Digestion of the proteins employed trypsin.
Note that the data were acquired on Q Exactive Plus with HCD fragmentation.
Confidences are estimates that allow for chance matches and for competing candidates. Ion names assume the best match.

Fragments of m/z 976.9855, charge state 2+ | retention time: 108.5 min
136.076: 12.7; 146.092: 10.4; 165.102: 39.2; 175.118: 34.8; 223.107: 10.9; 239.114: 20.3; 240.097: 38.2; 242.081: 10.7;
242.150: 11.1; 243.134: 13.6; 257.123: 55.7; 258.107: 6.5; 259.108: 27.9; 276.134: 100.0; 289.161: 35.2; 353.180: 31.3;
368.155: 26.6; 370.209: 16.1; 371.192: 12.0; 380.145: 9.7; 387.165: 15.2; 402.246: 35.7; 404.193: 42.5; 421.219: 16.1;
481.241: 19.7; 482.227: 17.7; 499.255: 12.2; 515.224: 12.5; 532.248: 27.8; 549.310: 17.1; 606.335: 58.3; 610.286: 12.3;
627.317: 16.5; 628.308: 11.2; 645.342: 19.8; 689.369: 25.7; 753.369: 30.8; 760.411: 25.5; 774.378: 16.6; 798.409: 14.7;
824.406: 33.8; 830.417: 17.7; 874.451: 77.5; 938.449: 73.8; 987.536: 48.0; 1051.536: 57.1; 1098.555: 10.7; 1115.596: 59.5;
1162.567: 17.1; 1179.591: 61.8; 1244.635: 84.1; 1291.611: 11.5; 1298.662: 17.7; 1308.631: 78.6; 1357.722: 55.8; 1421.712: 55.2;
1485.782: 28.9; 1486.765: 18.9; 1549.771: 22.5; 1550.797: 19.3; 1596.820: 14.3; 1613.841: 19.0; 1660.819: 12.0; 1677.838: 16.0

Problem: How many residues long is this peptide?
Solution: It contains 16 residues.

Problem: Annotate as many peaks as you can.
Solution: 175.118 y1 +R, 289.161 y2 +N, 402.246 y3 +L, 549.310 y4 +F, 606.335 y5 +G, 753.369 y6 +M[Oxidation], 824.406 y7 +A, 938.449 y8 +N, 1051.536 y9 +L, 1179.591 y10 +Q, 1308.631 y11 +E, 1421.712 y12 +L, 1549.771 y13 +Q, 1677.838 y14 +Q, 276.134 b2 +FQ, 404.193 b3 +Q, 532.248 b4 +Q, 645.342 b5 +L, 774.378 b6 +E, 689.369 y6-CH4SO, 760.411 y7-CH4SO, 874.451 y8-CH4SO, 987.536 y9-CH4SO, 1115.596 y10-CH4SO, 1162.567 y10-NH3, 1244.635 y11-CH4SO, 1291.611 y11-NH3, 1357.722 y12-CH4SO, 1485.782 y13-CH4SO, 1613.841 y14-CH4SO, 1660.819 y14-NH3, 830.417 y14-H2O++, 259.108 b2-NH3, 387.165 b3-NH3, 515.224 b4-NH3, 627.317 b5-H2O, 628.308 b5-NH3, 240.097 EQ-H2O internal, 242.150 QL internal, 243.134 LE internal, 257.123 QQ internal, 258.107 EQ internal, 353.180 QLE-H2O internal, 370.209 QQL internal, 371.192 QLE internal

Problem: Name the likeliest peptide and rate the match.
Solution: FQQQLEQLNAM[Oxidation]GFLNR
ID confidence: confident

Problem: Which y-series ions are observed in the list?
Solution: y1, y2, y3, y4, y5, y6, y7, y8, y9, y10, y11, y12, y13 and y14.

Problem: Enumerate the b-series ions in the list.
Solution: b2, b3, b4, b5 and b6.

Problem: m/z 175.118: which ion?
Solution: Identity of m/z 175.118: y1 - the last residue (R), charge 1+.